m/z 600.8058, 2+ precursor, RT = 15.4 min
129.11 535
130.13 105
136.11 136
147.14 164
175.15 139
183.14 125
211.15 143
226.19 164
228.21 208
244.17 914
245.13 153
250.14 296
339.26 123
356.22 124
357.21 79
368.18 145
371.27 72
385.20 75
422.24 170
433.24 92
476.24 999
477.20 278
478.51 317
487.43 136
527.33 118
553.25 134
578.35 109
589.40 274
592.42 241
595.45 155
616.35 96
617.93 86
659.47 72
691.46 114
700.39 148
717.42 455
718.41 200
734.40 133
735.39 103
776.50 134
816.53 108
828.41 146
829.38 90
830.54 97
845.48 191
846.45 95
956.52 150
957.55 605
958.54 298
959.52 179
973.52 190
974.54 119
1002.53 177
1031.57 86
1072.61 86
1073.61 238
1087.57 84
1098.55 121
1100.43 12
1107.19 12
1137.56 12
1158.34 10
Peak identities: 147.14 [y1] | 250.14 [y2] | 476.24 [y4] | 589.40 [y5] | 717.42 [y6] | 845.48 [y7] | 973.52 [y8] | 487.43 [y8++] | 1087.57 [y9] | 228.21 [b2] | 356.22 [b3] | 129.11 [y1-H2O] | 700.39 [y6-NH3] | 828.41 [y7-NH3] | 956.52 [y8-NH3] | 478.51 [y8-H2O++] | 211.15 [b2-NH3] | 339.26 [b3-NH3] | 477.20 [y4 13C] | 718.41 [y6 13C] | 829.38 [y7-NH3 13C] | 846.45 [y7 13C] | 974.54 [y8 13C]
Possible identities:
- LNQQQLPECK [firm, 99%]
Modifications: none; Molecular formula: C50H85N15O17S; Theoretical neutral mass: 1199.5969 Da; Intensity explained: 48%; Bonds covered: 8 of 9; Protein: 28S rRNA (uridine-N(3))-methyltransferase (Spout1, Q3UHX9); Position in protein: 232-241; Species: Mus musculus; Stretches of unproven order: P7-E8

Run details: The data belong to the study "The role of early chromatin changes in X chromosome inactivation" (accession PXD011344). The sample originates from Mus musculus. The sample: strain: TX1072 female embryonic stem cell line or derived clone; material: embryonic stem cell nuclear extract; extract: anti-FLAG immunoprecipitation, on-bead digest. Protease: trypsin. Instrument and fragmentation method: Orbitrap Fusion, HCD. Fragment m/z values are accurate only to about 0.5.